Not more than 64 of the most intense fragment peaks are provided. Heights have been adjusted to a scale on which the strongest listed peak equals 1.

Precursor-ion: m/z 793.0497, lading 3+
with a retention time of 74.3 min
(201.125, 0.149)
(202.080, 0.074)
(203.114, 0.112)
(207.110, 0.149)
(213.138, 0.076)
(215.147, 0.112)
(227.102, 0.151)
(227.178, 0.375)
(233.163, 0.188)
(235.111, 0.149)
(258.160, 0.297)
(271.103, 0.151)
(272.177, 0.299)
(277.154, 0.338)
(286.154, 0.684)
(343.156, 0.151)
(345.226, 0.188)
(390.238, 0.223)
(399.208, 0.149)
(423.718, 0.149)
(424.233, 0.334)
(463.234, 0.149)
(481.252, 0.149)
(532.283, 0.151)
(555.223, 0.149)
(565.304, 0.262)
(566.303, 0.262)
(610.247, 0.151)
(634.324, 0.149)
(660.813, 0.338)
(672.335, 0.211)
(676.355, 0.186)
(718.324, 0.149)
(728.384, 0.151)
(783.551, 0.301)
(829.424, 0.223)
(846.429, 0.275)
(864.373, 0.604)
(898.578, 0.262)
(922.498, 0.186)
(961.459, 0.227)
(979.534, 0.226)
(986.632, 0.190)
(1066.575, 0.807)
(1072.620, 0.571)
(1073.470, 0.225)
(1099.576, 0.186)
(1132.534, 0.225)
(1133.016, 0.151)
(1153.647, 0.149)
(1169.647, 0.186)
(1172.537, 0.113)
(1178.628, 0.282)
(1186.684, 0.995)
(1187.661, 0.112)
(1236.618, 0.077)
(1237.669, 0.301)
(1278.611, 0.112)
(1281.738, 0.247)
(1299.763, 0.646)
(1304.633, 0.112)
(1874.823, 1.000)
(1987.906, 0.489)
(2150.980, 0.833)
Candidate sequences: {"ILYLFYEDMVEDTGRELDR": "99%"}
Modified residues: none
Precursor neutral mass: 2376.127 Da
Order not fixed by the main ion series: Y6-E7, M9-E11, T13-R15, E16-R19
Annotation: 227.178 [b2+], 390.238 [b3+], 423.718 [y7++], 532.283 [y4+], 660.813 [y11++], 718.324 [y12++], 829.424 [y7-NH3+], 846.429 [y7+], 864.373 [y14++], 961.459 [y8+], 1073.470 [y9-NH3+], 1132.534 [y18++], 1172.537 [y10-NH3+], 1874.823 [y15+], 1987.906 [y16+], 2150.980 [y17+]

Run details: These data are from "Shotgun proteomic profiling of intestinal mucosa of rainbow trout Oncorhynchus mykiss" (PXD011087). The sample was prepared from Oncorhynchus mykiss. Conditions of this sample: material: posterior intestinal mucosa; treatment: Yersinia ruckeri biotype 1 (CSF007-82) bath exposure; time: 3 days post exposure; extract: FASP tryptic digest. Proteins were proteolysed with trypsin. Recorded on TripleTOF 5600.